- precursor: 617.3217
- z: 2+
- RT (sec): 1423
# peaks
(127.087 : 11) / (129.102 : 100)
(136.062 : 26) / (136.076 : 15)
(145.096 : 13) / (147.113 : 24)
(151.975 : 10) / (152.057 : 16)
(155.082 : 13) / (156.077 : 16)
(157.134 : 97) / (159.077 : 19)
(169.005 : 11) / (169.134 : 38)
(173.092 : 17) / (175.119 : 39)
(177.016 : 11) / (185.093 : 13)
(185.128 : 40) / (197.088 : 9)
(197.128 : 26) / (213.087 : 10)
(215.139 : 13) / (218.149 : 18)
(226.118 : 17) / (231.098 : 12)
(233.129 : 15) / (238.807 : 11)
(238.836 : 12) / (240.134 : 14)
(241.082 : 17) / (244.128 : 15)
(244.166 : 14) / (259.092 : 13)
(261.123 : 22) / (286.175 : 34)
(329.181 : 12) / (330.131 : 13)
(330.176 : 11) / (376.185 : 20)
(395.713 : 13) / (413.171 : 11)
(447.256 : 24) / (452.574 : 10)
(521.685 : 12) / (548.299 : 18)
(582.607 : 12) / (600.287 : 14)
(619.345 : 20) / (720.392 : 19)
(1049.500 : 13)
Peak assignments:
- 147.113: y1
- 218.149: y2
- 447.256: y4
- 548.299: y5
- 619.345: y6
- 720.392: y7
- 1049.500: y10
- 185.128: b2
- 129.102: y1-H2O
- 329.181: y3-NH3
- 157.134: a2
- 286.175: a3
- 226.118: internal-ATA-H2O
- 244.128: internal-ATA
- 330.131: internal-EEA
Suggested sequence: AIEEATATTQAK
Certainty: 99%
Modifications: none
Bond coverage: 7 of 11
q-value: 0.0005
Observed mass: 1232.629 Da

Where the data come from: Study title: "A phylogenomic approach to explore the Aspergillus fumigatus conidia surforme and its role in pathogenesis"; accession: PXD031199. The sample: material: conidial surface peptides (trypsin shaving); medium: potato dextrose agar. Protease: trypsin. Mass spectrometer: Q Exactive HF.